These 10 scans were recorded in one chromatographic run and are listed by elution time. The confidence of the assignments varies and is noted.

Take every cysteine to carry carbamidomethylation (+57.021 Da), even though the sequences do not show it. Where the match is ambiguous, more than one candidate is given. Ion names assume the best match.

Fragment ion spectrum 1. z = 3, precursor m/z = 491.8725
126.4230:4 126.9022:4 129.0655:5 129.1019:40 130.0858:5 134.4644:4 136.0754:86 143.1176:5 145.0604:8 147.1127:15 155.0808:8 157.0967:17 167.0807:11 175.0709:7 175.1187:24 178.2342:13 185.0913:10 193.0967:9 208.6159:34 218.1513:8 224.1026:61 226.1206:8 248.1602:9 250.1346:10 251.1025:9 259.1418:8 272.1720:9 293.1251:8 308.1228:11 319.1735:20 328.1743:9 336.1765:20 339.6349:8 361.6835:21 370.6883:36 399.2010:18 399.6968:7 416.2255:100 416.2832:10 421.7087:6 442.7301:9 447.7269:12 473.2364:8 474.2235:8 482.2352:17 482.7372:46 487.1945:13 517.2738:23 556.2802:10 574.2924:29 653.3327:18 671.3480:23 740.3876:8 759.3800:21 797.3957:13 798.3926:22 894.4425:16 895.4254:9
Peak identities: y1 at 175.12, y3 at 319.17, y4 at 416.23, y4++ at 208.62, y5 at 517.27, y5++ at 259.14, y6 at 574.29, y7 at 671.35, y7++ at 336.18, b2 at 145.06, b3 at 308.12, y4-NH3 at 399.20, y5-H2O++ at 250.13, y6-H2O at 556.28, y7-H2O at 653.33, y8-H3PO4++ at 370.69, y9-H3PO4 at 797.40, y10-H3PO4 at 894.44, y10-H3PO4++ at 447.73, int(PG) at 155.08, int(SP-CO) at 157.10, int(SP-H2O) at 167.08, int(SS) at 175.07, int(SP) at 185.09, int(YS) at 251.10, Imm-Y at 136.08
Proposed sequence: SGYSSPGS[Phospho]PGTPGSR (0.98)
Error: +1.6 ppm
Matched intensity: 58%
Neutral mass: 1472.596 Da
Residues whose order the peaks leave open: S1-G2, S4-S8, G13-S14

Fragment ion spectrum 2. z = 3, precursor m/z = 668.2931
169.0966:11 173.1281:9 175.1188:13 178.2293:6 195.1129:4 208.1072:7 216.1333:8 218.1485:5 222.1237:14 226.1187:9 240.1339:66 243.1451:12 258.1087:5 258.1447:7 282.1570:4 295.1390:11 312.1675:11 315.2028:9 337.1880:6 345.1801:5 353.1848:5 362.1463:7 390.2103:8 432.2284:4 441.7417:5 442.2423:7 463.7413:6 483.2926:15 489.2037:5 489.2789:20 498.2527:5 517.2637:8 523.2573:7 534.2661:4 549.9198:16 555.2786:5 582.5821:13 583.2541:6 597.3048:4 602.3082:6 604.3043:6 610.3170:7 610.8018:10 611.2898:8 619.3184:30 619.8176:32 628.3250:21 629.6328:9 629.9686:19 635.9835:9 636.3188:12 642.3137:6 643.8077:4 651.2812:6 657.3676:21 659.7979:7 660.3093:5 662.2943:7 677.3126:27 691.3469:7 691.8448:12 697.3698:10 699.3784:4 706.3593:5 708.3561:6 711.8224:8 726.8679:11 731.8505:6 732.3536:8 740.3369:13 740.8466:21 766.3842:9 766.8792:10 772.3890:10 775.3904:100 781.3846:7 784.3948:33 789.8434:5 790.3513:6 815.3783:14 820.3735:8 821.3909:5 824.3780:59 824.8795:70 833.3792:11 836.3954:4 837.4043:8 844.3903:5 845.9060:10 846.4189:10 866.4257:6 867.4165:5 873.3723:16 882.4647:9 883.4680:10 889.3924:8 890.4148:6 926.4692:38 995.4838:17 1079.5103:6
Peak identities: y1 at 175.12, y3 at 390.21, y4 at 489.28, y5 at 604.30, y7 at 820.37, y11++ at 677.31, y15++ at 873.37, y15+++ at 582.58, b2 at 258.14, y8-H3PO4 at 889.39, y9-H3PO4++ at 523.26, y11-H3PO4++ at 628.33, y12-H3PO4++ at 711.82, y13-H3PO4++ at 740.34, y15-H3PO4++ at 824.38, b2-H2O at 240.13, b3-H2O at 337.19, b3-H2O++ at 169.10, parent-H2O+++ at 662.29, int(PAG) at 226.12, y15-H3PO4++ isotope at 824.88
Proposed sequence: EKPAGS[Phospho]PIRS[Phospho]SEDVSQR (0.80); EKPAGS[Phospho]PIRSS[Phospho]EDVSQR (0.20)
Neutral mass: 2001.857 Da

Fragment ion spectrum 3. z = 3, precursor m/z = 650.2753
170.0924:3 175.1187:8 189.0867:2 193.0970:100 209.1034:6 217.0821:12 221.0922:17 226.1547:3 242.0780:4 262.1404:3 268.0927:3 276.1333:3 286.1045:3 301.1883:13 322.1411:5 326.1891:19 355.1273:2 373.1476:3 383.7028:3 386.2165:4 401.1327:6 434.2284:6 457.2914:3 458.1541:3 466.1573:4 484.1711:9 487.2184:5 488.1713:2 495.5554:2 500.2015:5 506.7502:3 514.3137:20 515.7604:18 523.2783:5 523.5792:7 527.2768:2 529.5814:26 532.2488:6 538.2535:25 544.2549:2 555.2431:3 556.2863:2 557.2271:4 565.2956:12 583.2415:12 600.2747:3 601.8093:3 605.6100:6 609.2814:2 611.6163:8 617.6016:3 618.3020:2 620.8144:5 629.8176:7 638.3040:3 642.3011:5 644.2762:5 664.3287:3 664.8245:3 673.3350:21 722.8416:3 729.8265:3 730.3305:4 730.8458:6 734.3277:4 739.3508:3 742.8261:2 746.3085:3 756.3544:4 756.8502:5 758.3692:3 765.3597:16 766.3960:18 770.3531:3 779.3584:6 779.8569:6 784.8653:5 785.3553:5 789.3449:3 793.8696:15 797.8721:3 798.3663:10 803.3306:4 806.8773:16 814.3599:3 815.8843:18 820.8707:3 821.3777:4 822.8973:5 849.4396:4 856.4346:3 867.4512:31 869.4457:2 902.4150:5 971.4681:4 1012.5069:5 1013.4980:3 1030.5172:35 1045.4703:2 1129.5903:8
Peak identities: y3 at 301.19, y4 at 457.29, y5 at 514.31, y6++ at 326.19, y7 at 766.40, y7++ at 383.70, y8 at 867.45, y8++ at 434.23, y9 at 1030.52, y9++ at 515.76, y10 at 1129.59, y10++ at 565.30, y11++ at 629.82, y12++ at 673.34, y13++ at 730.85, y14++ at 814.36, b2 at 221.09, b3 at 322.14, y8-H2O at 849.44, y9-H2O at 1012.51, y9-NH3 at 1013.50, y9-H2O++ at 506.75, y10-H2O++ at 556.29, y11-H2O++ at 620.81, y12-H2O++ at 664.33, y12-NH3++ at 664.82, y14-H3PO4++ at 765.36, y15-H3PO4++ at 815.88, a2 at 193.10, parent-H2O+++ at 644.28, int(SE-CO) at 189.09, int(SE) at 217.08
Proposed sequence: GYTS[Phospho]DSEVYTDHGRPGK (0.98)
Error: +2.1 ppm
Matched intensity: 55%
Neutral mass: 1947.804 Da
Residues whose order the peaks leave open: G1-Y2, P15-K17

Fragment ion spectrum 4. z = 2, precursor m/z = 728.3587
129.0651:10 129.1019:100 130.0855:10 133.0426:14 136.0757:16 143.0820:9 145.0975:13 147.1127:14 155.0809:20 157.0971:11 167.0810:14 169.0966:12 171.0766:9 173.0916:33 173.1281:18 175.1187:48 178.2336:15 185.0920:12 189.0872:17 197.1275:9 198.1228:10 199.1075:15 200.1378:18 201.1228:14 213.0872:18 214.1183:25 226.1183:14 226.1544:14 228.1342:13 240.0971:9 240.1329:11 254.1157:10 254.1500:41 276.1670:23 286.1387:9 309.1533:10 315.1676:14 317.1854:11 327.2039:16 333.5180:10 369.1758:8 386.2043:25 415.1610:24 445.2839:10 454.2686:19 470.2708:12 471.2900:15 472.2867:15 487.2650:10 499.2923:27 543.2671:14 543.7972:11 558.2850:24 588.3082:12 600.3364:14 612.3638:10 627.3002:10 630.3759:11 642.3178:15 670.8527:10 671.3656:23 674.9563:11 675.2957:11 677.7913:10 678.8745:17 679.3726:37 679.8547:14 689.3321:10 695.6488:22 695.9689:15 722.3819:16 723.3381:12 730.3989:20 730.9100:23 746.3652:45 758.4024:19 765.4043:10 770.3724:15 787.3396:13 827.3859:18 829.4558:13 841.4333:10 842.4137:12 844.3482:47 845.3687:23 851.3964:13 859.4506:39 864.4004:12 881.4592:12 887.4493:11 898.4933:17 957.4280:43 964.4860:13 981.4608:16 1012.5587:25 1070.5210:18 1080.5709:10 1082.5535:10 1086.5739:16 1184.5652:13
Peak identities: y3 at 415.16, y7 at 844.35, y8 at 957.43, y9 at 1070.52, y10 at 1184.57, y11++ at 642.32, b2 at 173.09, b4 at 386.20, b5 at 499.29, b6 at 612.36, y2-H3PO4 at 189.09, y3-H3PO4 at 317.19, y4-H3PO4 at 445.28, y7-H3PO4 at 746.37, y8-H3PO4 at 859.45, y10-H3PO4 at 1086.57, y10-H3PO4++ at 543.80, b2-H2O at 155.08, b3-H2O at 254.15, b4-NH3 at 369.18, a2 at 145.10, parent-H3PO4++ at 679.37, int(LGD) at 286.14, int(TVN) at 315.17, int(VNL) at 327.20
Proposed sequence: ATVNLLGDEKKST[Phospho] (0.90); ATVNLLGDEKKS[Phospho]T (0.05)
Error: +0.7 ppm
Matched intensity: 32%
Neutral mass: 1454.703 Da
Residues whose order the peaks leave open: A1-T2, G7-K10, K11-T13

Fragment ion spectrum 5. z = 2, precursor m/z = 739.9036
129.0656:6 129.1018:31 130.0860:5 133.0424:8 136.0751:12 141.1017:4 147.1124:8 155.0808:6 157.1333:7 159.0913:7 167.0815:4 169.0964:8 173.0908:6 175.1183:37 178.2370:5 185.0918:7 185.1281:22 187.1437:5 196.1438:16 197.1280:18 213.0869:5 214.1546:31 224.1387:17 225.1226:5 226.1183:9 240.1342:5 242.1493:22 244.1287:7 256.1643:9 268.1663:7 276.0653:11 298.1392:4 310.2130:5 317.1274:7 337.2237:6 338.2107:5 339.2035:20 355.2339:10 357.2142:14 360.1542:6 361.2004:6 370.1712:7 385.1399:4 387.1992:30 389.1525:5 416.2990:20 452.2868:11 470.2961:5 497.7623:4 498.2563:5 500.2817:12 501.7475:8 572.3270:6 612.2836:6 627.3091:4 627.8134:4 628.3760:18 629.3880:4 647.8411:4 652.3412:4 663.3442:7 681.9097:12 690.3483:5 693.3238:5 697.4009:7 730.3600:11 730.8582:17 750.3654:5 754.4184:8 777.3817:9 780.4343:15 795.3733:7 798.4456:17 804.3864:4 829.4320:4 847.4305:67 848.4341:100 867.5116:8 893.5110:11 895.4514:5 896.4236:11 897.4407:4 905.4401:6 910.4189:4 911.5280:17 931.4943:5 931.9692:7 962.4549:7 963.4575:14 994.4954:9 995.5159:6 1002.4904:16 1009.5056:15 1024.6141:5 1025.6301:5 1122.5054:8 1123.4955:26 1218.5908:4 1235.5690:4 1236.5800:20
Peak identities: y1 at 147.11, y3 at 416.30, y5 at 628.38, y6 at 795.37, y7 at 896.42, y8 at 1009.51, y11++ at 647.84, b2 at 185.13, b3 at 256.16, b4 at 357.21, b5 at 470.30, y1-H2O at 129.10, y1-NH3 at 130.09, y6-H3PO4 at 697.40, y7-H3PO4 at 798.45, y8-H3PO4 at 911.53, y9-H3PO4 at 1024.61, b4-H2O at 339.20, b5-H2O at 452.29, a2 at 157.13
Proposed sequence: IAATILTS[Phospho]PDLRK (0.99)
Error: +1.4 ppm
Matched intensity: 23%
Neutral mass: 1477.793 Da
Residues whose order the peaks leave open: I1-A2, P9-D10, L11-R12
Further peaks fit a co-eluting peptide: QLICDPSYIPDR, 2+, precursor 738.86. Ions: y1 at 175.12, b2 at 242.15, b3 at 355.23, y3 at 387.20, y4 at 500.28, y5 at 663.34, y7 at 847.43, y8 at 962.45, y10 at 1235.57

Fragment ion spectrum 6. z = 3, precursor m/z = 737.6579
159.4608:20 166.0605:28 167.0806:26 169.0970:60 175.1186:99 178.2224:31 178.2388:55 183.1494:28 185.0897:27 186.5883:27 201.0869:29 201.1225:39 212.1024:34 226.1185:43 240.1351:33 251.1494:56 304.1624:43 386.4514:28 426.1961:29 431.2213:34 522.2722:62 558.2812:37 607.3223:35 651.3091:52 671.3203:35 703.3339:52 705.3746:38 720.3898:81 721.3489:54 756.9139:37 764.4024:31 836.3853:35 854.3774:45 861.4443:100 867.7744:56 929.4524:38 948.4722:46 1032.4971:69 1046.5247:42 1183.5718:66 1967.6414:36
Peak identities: y1 at 175.12, y4 at 522.27, y5 at 651.31, y6 at 764.40, y7 at 861.44, y7++ at 431.22, y8 at 948.47, b2 at 201.09, b5 at 426.20, int(PAG) at 226.12, int(APA) at 240.14
Proposed sequence: EAPAGGSGDGLSS[Phospho]PSPLEYSPR (0.40); EAPAGGSGDGLS[Phospho]SPSPLEYSPR (0.40); EAPAGGS[Phospho]GDGLSSPSPLEYSPR (0.05)
Neutral mass: 2209.952 Da

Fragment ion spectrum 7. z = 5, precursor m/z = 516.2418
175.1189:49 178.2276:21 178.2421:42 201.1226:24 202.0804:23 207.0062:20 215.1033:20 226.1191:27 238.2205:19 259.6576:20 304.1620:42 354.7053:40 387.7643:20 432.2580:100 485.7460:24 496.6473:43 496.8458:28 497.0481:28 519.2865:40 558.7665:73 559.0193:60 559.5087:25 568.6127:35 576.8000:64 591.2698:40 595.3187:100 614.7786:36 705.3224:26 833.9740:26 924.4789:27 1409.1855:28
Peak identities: y1 at 175.12, y2 at 304.16, y3 at 432.26, y4 at 595.32, y5++ at 354.71, y7 at 924.48, y8++ at 519.29, y9++ at 576.80, y13+++ at 568.61, b10-H3PO4++ at 614.78, parent-H3PO4^5 at 496.65, int(VD) at 215.10, parent-H3PO4^5 isotope at 496.85, parent-H3PO4^5 2nd isotope at 497.05
Proposed sequence: TKENS[Phospho]PHWEHVDLTDIYKER (0.55); T[Phospho]KENSPHWEHVDLTDIYKER (0.45)
Neutral mass: 2576.173 Da

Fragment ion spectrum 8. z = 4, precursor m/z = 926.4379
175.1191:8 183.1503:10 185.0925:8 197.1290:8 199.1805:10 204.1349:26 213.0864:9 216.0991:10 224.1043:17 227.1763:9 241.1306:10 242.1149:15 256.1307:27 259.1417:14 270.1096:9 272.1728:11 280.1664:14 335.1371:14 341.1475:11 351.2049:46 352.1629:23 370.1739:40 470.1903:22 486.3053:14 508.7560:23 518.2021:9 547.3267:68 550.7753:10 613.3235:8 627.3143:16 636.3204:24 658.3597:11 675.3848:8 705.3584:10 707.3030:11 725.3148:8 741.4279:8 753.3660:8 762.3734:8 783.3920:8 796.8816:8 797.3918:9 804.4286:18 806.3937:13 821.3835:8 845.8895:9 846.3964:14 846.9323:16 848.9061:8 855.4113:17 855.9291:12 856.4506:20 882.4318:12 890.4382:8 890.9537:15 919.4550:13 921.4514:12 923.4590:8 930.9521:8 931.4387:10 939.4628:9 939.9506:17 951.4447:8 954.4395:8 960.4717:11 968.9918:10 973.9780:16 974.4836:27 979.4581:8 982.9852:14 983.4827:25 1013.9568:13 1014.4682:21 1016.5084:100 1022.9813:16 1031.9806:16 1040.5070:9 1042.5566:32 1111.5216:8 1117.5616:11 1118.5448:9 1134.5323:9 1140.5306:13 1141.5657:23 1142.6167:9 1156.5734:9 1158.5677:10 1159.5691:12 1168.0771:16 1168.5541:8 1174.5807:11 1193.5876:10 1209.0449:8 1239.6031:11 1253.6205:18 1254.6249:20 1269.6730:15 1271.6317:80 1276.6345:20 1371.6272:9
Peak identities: y2 at 204.13, y3 at 351.20, y5 at 547.33, y6 at 675.38, y7 at 804.43, y8 at 919.46, y9 at 1016.51, y9++ at 508.76, y10 at 1117.56, y11 at 1174.58, y12 at 1271.63, y12++ at 636.32, b19++ at 1031.98, y6-NH3 at 658.36, y11-H2O at 1156.57, y12-H2O at 1253.62, y12-H2O++ at 627.31, y17-H2O++ at 855.41, b14-H3PO4++ at 762.37, b18-H3PO4++ at 939.46, b18-H2O++ at 979.46, b19-H3PO4++ at 982.99, int(GSP-H2O) at 224.10, int(GSP) at 242.11, int(PGT) at 256.13, int(PGSQ) at 370.17, int(PDEQ) at 470.19, b19-H3PO4++ isotope at 983.48, y12-H2O isotope at 1254.62
Proposed sequence: EGS[Phospho]PLKEESLAREDSPLGSPGSQPGTPDEQPVFGK (0.70); EGSPLKEES[Phospho]LAREDSPLGSPGSQPGTPDEQPVFGK (0.15)
Neutral mass: 3701.722 Da

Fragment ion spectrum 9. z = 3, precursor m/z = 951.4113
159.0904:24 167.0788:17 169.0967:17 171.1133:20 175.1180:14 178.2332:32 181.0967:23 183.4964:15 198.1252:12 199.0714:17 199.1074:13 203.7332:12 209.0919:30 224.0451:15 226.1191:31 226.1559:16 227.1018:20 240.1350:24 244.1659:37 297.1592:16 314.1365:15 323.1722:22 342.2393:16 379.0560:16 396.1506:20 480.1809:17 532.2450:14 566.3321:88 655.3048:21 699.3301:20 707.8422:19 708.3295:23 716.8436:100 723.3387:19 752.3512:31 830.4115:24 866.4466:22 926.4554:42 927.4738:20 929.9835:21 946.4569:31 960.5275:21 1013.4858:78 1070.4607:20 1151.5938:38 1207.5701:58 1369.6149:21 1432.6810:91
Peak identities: y1 at 175.12, y5 at 655.30, y8 at 926.46, y9 at 1013.49, y11 at 1207.57, y13 at 1432.68, y13++ at 716.84, y16++ at 830.41, b2 at 227.10, y13-H2O++ at 707.84, y13-NH3++ at 708.33, b2-H2O at 209.09, a2 at 199.11
Proposed sequence: EPES[Phospho]GPGSGDEAGGLPQGHSGTLMMAFR (0.45); EPESGPGS[Phospho]GDEAGGLPQGHSGTLMMAFR (0.45)
Neutral mass: 2851.212 Da

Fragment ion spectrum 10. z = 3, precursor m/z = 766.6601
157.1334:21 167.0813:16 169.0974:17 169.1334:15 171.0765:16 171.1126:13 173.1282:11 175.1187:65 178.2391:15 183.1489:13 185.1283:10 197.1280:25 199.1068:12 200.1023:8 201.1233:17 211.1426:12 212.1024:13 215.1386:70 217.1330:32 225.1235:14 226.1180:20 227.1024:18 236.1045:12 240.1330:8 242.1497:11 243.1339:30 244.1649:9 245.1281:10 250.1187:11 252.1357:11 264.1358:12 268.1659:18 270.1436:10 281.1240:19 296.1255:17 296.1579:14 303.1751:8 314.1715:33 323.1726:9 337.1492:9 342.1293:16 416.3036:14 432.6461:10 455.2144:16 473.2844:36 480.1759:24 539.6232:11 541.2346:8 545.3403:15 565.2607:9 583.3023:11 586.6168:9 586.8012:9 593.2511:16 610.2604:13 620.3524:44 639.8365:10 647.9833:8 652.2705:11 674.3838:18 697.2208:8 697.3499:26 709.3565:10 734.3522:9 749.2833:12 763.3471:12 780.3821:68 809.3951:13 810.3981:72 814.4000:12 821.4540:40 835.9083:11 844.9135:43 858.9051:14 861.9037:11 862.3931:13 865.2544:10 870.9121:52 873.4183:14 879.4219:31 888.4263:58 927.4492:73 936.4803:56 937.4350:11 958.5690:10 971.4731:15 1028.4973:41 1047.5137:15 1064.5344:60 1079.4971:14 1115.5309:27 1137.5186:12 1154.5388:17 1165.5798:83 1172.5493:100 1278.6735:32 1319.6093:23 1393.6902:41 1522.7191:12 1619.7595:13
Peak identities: y1 at 175.12, y2 at 303.18, y4 at 473.28, y5 at 620.35, y6 at 780.38, y7 at 927.45, y8 at 1028.50, y9 at 1115.53, y10 at 1172.55, y11 at 1319.61, y6-NH3 at 763.35, y10-H2O at 1154.54, int(PNNTN) at 541.23
Proposed sequence: SSS[Phospho]PNNTNPFGSTFCFGLQR (0.45); SS[Phospho]SPNNTNPFGSTFCFGLQR (0.20); SSSPNNT[Phospho]NPFGSTFCFGLQR (0.15); S[Phospho]SSPNNTNPFGSTFCFGLQR (0.15)
Neutral mass: 2296.958 Da

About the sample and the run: The sample is from Mus musculus. Recorded for this sample: strain: C57; material: sensorimotor cortex homogenate; treatment: alpha-synuclein preformed fibrils; time: 3 months post-injection; extract: phosphopeptide enrichment (PolyMAC). Proteins were subjected to digestion with trypsin. Instrument: Orbitrap Fusion Lumos, HCD.